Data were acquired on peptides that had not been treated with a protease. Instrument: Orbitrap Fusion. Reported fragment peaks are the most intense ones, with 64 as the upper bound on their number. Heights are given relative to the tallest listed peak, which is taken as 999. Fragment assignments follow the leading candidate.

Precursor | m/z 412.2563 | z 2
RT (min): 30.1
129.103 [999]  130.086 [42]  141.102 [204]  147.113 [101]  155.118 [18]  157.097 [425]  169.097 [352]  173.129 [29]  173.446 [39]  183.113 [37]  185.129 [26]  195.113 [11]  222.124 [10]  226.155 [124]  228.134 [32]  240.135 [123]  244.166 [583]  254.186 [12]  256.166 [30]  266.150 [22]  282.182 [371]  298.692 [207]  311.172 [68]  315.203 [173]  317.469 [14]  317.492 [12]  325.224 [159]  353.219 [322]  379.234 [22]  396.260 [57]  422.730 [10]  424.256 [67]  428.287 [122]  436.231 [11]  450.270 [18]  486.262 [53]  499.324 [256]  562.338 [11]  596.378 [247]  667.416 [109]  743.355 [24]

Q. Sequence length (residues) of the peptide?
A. Residue count: 9.

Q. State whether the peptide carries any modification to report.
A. No.

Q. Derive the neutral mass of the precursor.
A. 822.498 Da, from (m/z − 1.00728) × 2.

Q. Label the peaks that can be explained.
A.
129.103  a2+
130.086  y1-NH3+
141.102  AP-CO internal
147.113  y1+
157.097  b2+
169.097  AP internal
185.129  AL internal
226.155  y2-H2O+
228.134  b3+
240.135  APA internal
244.166  y2+
256.166  ALA internal
282.182  PAL internal
298.692  y6++
315.203  y3+
353.219  APAL internal
428.287  y4+
450.270  PALAP internal
499.324  y5+
562.338  b7-H2O+
596.378  y6+
667.416  y7+

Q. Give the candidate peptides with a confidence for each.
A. GVAPALAPK
Chance of being right: 0.99

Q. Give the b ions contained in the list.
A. b2 and b3.

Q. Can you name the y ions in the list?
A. y1, y2, y3, y4, y5, y6 and y7.